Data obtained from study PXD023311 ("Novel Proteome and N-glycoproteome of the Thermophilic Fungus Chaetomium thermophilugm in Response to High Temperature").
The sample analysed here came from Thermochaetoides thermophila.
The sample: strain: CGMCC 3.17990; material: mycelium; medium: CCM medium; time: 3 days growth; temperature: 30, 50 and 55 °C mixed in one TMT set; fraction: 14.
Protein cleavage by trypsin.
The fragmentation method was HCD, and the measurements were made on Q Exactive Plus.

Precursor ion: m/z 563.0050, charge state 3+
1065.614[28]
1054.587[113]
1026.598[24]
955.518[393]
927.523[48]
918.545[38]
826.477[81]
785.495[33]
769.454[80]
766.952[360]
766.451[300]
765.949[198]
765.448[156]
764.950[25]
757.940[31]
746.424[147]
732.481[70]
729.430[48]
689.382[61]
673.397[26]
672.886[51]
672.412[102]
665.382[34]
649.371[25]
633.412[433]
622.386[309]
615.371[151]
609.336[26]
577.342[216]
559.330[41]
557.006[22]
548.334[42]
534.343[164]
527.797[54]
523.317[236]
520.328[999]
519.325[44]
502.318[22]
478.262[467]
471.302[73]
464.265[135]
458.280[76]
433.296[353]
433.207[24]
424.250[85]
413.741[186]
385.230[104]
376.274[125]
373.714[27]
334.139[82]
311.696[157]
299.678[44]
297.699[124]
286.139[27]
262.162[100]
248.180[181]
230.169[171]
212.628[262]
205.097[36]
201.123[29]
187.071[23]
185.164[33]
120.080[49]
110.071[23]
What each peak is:
m/z 376.27: y(1)
m/z 433.30: y(2)
m/z 520.33: y(3)
m/z 633.41: y(4)
m/z 732.48: y(5)
m/z 918.55: y(7)
m/z 1065.61: y(8)
m/z 424.25: b(1)
m/z 212.63: b(1)^2
m/z 523.32: b(2)
m/z 262.16: b(2)^2
m/z 622.39: b(3)
m/z 311.70: b(3)^2
m/z 769.45: b(4)
m/z 385.23: b(4)^2
m/z 826.48: b(5)
m/z 413.74: b(5)^2
m/z 955.52: b(6)
m/z 478.26: b(6)^2
m/z 1054.59: b(7)
m/z 527.80: b(7)^2
m/z 502.32: y(3)-H2O
m/z 927.52: a(6)
m/z 1026.60: a(7)
m/z 187.07: GE internal
m/z 201.12: IS internal
m/z 205.10: FG internal
m/z 286.14: GEV internal
m/z 334.14: FGE internal
m/z 433.21: VFGE internal
m/z 110.07: H immonium
m/z 120.08: F immonium
m/z 230.17: tag ion
Peptide: [TMT6plex]-H[Carbamidomethyl]VVFGEVISGK[TMT6plex]
Confidence in the match: 90%
Next best: none
Error: +3.6 ppm
Share of listed intensity explained: 64%
Bonds covered: 10 of 10
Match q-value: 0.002
Protein match: peptidylprolyl isomerase (CTHT_0046150, G0S9J9)
Position in protein: 147-157
Protein's organism: Chaetomium thermophilum